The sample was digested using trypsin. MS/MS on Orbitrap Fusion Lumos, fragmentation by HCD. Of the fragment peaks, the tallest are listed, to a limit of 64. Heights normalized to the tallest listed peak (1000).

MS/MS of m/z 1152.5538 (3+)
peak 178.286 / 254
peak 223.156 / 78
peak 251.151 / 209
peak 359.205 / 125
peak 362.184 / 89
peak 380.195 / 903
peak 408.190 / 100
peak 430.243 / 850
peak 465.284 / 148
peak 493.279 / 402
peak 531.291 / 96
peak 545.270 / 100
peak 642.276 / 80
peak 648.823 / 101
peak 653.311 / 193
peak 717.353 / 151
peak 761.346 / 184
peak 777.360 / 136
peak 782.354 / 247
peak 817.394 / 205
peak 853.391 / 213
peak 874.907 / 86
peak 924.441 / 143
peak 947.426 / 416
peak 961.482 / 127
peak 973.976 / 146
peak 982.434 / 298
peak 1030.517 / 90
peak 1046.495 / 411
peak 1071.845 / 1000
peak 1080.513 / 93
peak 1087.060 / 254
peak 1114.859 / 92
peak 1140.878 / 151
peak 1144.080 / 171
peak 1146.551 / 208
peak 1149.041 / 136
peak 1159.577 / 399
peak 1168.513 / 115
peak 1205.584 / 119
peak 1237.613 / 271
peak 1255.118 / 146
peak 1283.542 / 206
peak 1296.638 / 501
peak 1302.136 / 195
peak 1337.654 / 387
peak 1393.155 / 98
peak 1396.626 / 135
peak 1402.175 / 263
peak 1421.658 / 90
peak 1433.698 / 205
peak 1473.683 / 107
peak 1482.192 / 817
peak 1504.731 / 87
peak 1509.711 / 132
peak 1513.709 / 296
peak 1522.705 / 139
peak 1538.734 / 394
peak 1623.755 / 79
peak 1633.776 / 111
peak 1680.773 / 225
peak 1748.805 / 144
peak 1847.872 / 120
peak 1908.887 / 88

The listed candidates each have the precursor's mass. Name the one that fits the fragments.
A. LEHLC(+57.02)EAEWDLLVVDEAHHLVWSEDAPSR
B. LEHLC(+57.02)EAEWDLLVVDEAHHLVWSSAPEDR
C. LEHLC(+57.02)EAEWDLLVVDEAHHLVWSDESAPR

A - LEHLC(+57.02)EAEWDLLVVDEAHHLVWSEDAPSR. Matching b and y ions: 43 for A, 39 for B and 41 for C.

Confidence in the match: 0.99
Marked peaks: 359.205 is y3 | 430.243 is y4 | 545.270 is y5 | 761.346 is y7 | 947.426 is y8 | 1046.495 is y9 | 1159.577 is y10 | 1296.638 is y11 | 648.823 is y11++ | 1433.698 is y12 | 717.353 is y12++ | 1504.731 is y13 | 1633.776 is y14 | 817.394 is y14++ | 1748.805 is y15 | 874.907 is y15++ | 1847.872 is y16 | 924.441 is y16++ | 973.976 is y17++ | 1030.517 is y18++ | 1087.060 is y19++ | 1237.613 is y21++ | 1302.136 is y22++ | 1337.654 is y23++ | 1402.175 is y24++ | 1482.192 is y25++ | 1538.734 is y26++ | 1071.845 is y27+++ | 1114.859 is y28+++ | 380.195 is b3 | 493.279 is b4 | 653.311 is b5 | 782.354 is b6 | 853.391 is b7 | 982.434 is b8 | 1168.513 is b9 | 1283.542 is b10 | 642.276 is b10++ | 1396.626 is b11 | 1509.711 is b12 | 1080.513 is b18++ | 1149.041 is b19++ | 1205.584 is b20++ | 1255.118 is b21++ | 1513.709 is b25++ | 1473.683 is y25-NH3++ | 362.184 is b3-H2O | 465.284 is a4 | 1146.551 is precursor-H2O+++ | 223.156 is internal HL-CO | 251.151 is internal HL